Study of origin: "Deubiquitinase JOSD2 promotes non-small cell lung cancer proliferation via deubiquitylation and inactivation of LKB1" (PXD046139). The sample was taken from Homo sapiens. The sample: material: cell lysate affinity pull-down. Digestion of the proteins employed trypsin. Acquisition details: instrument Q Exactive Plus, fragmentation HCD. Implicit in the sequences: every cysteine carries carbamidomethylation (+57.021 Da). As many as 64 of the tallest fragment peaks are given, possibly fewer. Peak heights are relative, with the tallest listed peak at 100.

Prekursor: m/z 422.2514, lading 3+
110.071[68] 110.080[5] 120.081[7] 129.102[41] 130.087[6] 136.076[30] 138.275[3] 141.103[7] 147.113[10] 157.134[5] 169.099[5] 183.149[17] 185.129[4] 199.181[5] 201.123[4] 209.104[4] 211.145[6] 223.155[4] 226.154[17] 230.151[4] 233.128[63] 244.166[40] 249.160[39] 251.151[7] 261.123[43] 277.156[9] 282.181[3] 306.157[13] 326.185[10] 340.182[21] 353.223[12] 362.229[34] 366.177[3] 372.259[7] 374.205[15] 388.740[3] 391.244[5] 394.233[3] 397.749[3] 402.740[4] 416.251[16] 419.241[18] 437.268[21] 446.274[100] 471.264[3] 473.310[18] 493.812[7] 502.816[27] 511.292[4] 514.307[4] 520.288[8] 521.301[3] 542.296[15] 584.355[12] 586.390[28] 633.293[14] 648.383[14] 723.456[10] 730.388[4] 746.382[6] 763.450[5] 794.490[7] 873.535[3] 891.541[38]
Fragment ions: 147.113 [y(1)], 244.166 [y(2)], 372.259 [y(3)], 473.310 [y(4)], 586.390 [y(5)], 723.456 [y(6)], 362.229 [y(6)++], 794.490 [y(7)], 397.749 [y(7)++], 891.541 [y(8)], 446.274 [y(8)++], 502.816 [y(9)++], 584.355 [y(10)++], 261.123 [b(2)], 374.205 [b(3)], 471.264 [b(4)], 542.296 [b(5)], 340.182 [b(6)++], 511.292 [b(9)++], 129.102 [y(1)-H2O], 130.087 [y(1)-NH3], 226.154 [y(2)-H2O], 353.223 [y(6)-H2O++], 388.740 [y(7)-H2O++], 873.535 [y(8)-H2O], 437.268 [y(8)-H2O++], 493.812 [y(9)-H2O++], 233.128 [a(2)], 416.251 [prec-H2O+++], 141.103 [internal PA-CO], 169.099 [internal PA], 183.149 [internal IP-CO], 209.104 [internal AH], 211.145 [internal IP], 223.155 [internal HI-CO], 230.151 [internal TK], 249.160 [internal YI-CO], 251.151 [internal HI], 277.156 [internal YI], 282.181 [internal IPA], 306.157 [internal PAH], 419.241 [internal IPAH], 520.288 [internal PAHIT], 648.383 [internal PAHITK], 110.071 [Imm-H], 136.076 [Imm-Y]
Top candidate: PYIPAHITKPK (high, 99%)
Modifications: none
Formula: C61H97N15O14
Error: -1.2 ppm
Taxon: Homo sapiens
Precursor neutral mass: 1263.732 Da